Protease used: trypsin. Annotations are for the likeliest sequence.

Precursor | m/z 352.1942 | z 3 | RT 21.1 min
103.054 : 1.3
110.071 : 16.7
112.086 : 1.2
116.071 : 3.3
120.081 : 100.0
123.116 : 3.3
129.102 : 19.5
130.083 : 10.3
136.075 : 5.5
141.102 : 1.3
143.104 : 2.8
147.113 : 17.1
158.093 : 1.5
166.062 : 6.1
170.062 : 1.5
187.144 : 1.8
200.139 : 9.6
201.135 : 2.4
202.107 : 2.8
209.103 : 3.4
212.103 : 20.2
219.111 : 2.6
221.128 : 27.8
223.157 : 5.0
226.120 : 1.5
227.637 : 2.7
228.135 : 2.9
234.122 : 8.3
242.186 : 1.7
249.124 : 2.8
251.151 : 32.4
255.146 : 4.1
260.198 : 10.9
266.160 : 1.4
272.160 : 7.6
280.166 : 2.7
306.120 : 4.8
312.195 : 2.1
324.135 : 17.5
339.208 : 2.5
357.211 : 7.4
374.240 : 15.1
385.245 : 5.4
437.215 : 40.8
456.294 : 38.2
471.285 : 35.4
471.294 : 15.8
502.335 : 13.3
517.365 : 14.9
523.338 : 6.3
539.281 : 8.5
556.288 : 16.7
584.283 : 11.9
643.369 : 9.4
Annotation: 110.071 (Imm-H); 120.081 (Imm-F); 129.102 (y1-H2O); 147.113 (y1); 200.139 (int NL-CO); 209.103 (int HA); 212.103 (int PN); 219.111 (b4^2+); 223.157 (a2); 227.637 (y4-NH3^2+); 228.135 (int NL); 242.186 (y2-H2O); 251.151 (b2); 260.198 (y2); 357.211 (y3-NH3); 374.240 (y3); 437.215 (b4); 471.294 (y4); 556.288 (a5); 584.283 (b5)
Best match: LHADFPNLK
Est. probability: 0.99
Next best: none close
Elemental formula: C49H75N13O13; Calculated mass: 1053.5607 Da; Error: +0.0 ppm; Bonds covered: 6 of 8; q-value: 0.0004; Precursor neutral mass: 1053.561 Da